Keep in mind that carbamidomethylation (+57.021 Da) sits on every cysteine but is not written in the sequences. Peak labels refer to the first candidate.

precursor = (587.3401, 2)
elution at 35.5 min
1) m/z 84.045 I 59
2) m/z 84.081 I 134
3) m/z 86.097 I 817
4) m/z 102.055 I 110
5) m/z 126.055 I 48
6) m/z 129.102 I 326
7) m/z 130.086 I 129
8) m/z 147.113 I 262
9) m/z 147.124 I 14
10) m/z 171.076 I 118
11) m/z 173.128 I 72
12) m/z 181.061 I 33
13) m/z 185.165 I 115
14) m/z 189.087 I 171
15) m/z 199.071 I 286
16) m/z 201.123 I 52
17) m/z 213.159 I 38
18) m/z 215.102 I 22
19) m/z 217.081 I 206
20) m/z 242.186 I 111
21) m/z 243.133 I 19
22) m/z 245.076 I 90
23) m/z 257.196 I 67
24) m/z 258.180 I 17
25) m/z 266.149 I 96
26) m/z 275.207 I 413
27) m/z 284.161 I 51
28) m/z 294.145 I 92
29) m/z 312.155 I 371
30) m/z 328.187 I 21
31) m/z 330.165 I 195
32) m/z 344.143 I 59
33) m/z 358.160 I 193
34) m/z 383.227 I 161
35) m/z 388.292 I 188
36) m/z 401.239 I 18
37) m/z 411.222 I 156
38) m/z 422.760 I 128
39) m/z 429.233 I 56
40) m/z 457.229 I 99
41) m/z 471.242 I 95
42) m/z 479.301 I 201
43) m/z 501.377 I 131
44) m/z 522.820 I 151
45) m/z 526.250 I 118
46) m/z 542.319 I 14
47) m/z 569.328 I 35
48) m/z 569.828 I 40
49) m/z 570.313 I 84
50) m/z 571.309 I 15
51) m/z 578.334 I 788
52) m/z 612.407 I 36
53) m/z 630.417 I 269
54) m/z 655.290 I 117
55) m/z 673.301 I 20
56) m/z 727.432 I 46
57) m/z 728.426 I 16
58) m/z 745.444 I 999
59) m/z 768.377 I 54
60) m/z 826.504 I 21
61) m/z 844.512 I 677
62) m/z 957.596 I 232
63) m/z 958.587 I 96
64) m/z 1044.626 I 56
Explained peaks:
* 147.113 = y1+ +K
* 275.207 = y2+ +K
* 388.292 = y3+ +I
* 501.377 = y4+ +I
* 630.417 = y5+ +E
* 745.444 = y6+ +D
* 844.512 = y7+ +V
* 422.760 = y7++
* 957.596 = y8+ +L
* 479.301 = y8++
* 1044.626 = y9+ +S
* 522.820 = y9++
* 217.081 = b2+ +ES
* 330.165 = b3+ +L
* 429.233 = b4+ +V
* 673.301 = b6+ +DE
* 129.102 = y1-H2O+
* 130.086 = y1-NH3+
* 257.196 = y2-H2O+
* 258.180 = y2-NH3+
* 612.407 = y5-H2O+
* 727.432 = y6-H2O+
* 826.504 = y7-H2O+
* 199.071 = b2-H2O+
* 312.155 = b3-H2O+
* 411.222 = b4-H2O+
* 526.250 = b5-H2O+
* 655.290 = b6-H2O+
* 768.377 = b7-H2O+
* 102.055 = a1+
* 189.087 = a2+
* 401.239 = a4+
* 578.334 = p-H2O++
* 173.128 = int(SL-CO)
* 185.165 = int(LV-CO)
* 201.123 = int(SL)
* 213.159 = int(LV)
* 215.102 = int(VD)
* 242.186 = int(IK)
* 243.133 = int(EI)
* 245.076 = int(DE)
* 328.187 = int(LVD)
* 344.143 = int(VDE)
* 358.160 = int(DEI)
* 457.229 = int(LVDE)
* 471.242 = int(DEII)
* 84.045 = Imm-E-H2O
* 84.081 = Imm-K-NH3
* 86.097 = Imm-L/I
Ranking:
1) ESLVDEIIKK, firm, 99%
PTMs: none | Elemental formula: C52H92N12O18 | Calculated monoisotopic mass: 1172.6653 Da | Error: +0.3 ppm | Matched intensity: 91% | Bond coverage: 9 of 9 | Measured neutral mass: 1172.666 Da

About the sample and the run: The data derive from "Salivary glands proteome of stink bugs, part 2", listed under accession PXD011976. Sample from Nezara viridula. Sample conditions: material: salivary glands; sex and stage: mature female; extract: soluble protein extract, trypsin digest. Enzymatic digestion was performed using trypsin. Mass spectrometer: Q Exactive Plus.